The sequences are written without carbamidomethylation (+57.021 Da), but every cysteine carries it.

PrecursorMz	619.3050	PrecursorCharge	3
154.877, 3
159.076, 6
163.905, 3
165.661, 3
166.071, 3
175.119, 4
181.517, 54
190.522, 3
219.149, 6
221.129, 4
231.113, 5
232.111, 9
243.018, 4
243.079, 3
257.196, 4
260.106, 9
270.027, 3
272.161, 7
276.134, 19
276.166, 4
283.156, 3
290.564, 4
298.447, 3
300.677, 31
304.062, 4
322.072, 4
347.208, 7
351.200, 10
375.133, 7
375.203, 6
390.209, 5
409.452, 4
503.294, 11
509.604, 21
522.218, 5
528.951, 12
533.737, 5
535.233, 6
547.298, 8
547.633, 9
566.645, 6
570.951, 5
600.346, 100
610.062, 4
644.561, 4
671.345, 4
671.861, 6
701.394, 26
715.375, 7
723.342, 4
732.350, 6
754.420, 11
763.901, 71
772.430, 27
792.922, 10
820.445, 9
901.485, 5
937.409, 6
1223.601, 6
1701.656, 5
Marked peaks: y(1) = 175.119 | y(2) = 276.166 | y(3) = 390.209 | y(4) = 503.294 | y(5) = 600.346 | y(5) 2+ = 300.677 | y(6) = 701.394 | y(6) 2+ = 351.200 | y(7) = 772.430 | b(3) = 276.134 | b(4) = 375.203 | b(5) = 535.233 | b(9) = 937.409 | y(7)-H2O = 754.420 | y(8)-H2O = 901.485 | y(13)-H2O 2+ = 732.350 | a(4) = 347.208 | internal-VC-CO = 232.111 | internal-VC = 260.106 | internal-CVD = 375.133
Best match: GAFVCVDSTFATPINTR
ID confidence: 0.99
Could also be: none
Modifications: only the fixed ones
Formula: C81H126N22O26S
Calculated mass: 1854.8934 Da
Mass error: -0.1 ppm
Explained intensity: 48%
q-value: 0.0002
Protein: plant cystathionine gamma-synthase (CHLRE_03g144627v5, A8J355)
Taxon: Chlamydomonas reinhardtii
Residues whose order the peaks leave open: G1-F3, V6-T9

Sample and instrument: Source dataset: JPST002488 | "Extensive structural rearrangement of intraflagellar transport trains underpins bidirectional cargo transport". Sample origin: Chlamydomonas reinhardtii. The study determines the structure of retrograde intraflagellar transport trains in Chlamydomonas cilia using cryo-electron tomography and in situ cross-linking mass spectrometry. Cilia from a temperature-sensitive dynein-2 mutant, shifted to the restrictive temperature to enrich retrograde trains, were cross-linked with DSSO during deciliation. Size-exclusion fractions of the digest were analysed by LC-MS in two independent preparations. The sample: strain: CC-4422 (dhc1b-3, mt+); genotype: dhc1b-3 temperature-sensitive dynein-2 heavy chain mutant; material: cilia; treatment: 34 °C for 10 hours, in situ DSSO cross-linking; medium: Tris-acetate-phosphate (TAP); extract: DSSO cross-linked peptides, size exclusion chromatography fraction; fraction: SEC C4. The peptides come from proteins digested with trypsin. The instrument in this experiment was Orbitrap Eclipse.